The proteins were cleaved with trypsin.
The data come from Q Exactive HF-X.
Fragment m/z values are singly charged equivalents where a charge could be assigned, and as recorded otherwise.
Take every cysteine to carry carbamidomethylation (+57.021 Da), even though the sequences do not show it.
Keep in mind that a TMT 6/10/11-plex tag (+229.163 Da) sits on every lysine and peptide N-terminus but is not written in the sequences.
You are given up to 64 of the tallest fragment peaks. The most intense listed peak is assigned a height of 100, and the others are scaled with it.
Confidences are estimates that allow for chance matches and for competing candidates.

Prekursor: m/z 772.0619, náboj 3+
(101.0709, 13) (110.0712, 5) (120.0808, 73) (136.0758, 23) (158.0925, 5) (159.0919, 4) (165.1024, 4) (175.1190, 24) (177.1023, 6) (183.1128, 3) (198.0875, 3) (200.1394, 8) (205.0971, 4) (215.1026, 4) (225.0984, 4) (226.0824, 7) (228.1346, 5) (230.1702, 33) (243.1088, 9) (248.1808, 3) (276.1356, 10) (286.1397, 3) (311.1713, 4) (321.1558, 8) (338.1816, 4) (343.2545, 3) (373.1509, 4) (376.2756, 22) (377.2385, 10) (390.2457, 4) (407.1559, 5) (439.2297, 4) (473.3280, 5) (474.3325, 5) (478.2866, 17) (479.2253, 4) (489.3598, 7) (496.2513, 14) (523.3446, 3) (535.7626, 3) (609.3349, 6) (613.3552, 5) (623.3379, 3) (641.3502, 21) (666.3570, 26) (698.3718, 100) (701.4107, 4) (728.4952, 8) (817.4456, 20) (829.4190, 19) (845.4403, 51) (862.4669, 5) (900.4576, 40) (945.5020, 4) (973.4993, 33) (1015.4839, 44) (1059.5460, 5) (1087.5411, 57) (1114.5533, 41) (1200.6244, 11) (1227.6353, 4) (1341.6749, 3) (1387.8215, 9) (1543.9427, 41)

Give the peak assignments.
y_1 = 175.1190, y_2 = 338.1816, y_3 = 439.2297, y_4 = 496.2513, y_5 = 609.3349, y_6 = 666.3570, y_7 = 829.4190, y_8 = 900.4576, y_9 = 1015.4839, y_10 = 1114.5533, y_11 = 1227.6353, y_12 = 1341.6749, b_1 = 377.2385, b_2 = 478.2866, b_3 = 641.3502, b_4 = 698.3718, b_5 = 845.4403, b_6 = 973.4993, b_7 = 1087.5411, b_8 = 1200.6244, y_1-17 = 158.0925, y_2-17 = 321.1558, y_4-17 = 479.2253, b_3-18 = 623.3379, a_3 = 613.3552, a_5 = 817.4456, a_6 = 945.5020, a_7 = 1059.5460, int GF-28 = 177.1023, int NI-28 = 200.1394, int GF = 205.0971, int VD = 215.1026, int NI = 228.1346, int QN = 243.1088, int FQ = 276.1356, int VDA = 286.1397, int DAYG = 407.1559, imm Q = 101.0709, imm F = 120.0808, imm Y = 136.0758, cleaved tag = 230.1702

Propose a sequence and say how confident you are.
1. FTYGFQNIVDAYGIGTYR (prob. 0.99)

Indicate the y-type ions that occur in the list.
y1, y2, y3, y4, y5, y6, y7, y8, y9, y10, y11 and y12.

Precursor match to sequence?
The mass error is +0.3 ppm, as the calculated m/z is 772.0617.

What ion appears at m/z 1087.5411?
m/z 1087.5411 corresponds to b_7, i.e. the first 7 residues (FTYGFQN), charge 1+.